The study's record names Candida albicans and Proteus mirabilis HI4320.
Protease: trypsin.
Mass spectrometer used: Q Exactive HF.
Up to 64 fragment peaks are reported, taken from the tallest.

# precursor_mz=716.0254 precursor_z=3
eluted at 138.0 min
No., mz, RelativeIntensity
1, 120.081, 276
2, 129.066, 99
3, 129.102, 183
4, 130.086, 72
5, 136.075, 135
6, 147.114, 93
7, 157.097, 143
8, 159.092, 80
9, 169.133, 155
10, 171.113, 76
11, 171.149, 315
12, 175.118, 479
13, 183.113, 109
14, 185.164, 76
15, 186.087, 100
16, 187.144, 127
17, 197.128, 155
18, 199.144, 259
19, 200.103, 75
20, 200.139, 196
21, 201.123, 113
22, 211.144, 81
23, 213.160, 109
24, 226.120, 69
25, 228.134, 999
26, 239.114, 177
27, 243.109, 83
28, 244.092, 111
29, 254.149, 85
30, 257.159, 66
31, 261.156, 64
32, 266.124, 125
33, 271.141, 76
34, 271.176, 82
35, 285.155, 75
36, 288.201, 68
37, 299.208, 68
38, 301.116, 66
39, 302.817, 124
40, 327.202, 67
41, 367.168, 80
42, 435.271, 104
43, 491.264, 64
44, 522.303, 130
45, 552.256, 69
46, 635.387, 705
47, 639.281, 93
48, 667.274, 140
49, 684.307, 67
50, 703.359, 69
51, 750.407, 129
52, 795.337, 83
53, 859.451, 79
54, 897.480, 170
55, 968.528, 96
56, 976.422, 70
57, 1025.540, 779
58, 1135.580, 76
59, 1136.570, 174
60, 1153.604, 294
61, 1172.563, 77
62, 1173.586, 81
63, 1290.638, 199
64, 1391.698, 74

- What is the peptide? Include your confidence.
  GGIVGADGQTHQGAFDLSFLR
Match probability: 99%
Other contenders: n/a

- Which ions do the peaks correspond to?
  175.118 [y1], 288.201 [y2], 435.271 [y3], 522.303 [y4], 635.387 [y5], 750.407 [y6], 897.480 [y7], 968.528 [y8], 1025.540 [y9], 1153.604 [y10], 1290.638 [y11], 1391.698 [y12], 228.134 [b3], 327.202 [b4], 271.176 [y2-NH3], 1135.580 [y10-H2O], 1136.570 [y10-NH3], 552.256 [b12-H2O(2+)], 200.139 [a3], 299.208 [a4], 129.066 [int GA], 129.102 [int VG-CO], 157.097 [int VG], 171.113 [int GI], 183.113 [int LS-H2O], 185.164 [int IV-CO], 186.087 [int GQ], 201.123 [int LS], 213.160 [int IV], 239.114 [int TH], 244.092 [int GAD], 266.124 [int HQ], 301.116 [int DGQ], 120.081 [F immonium]

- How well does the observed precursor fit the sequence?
  Using the theoretical m/z of 716.0274, one obtains an error of -2.8 ppm.

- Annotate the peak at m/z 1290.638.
  What appears at m/z 1290.638 is y11, namely the last 11 residues (HQGAFDLSFLR), charge 1+.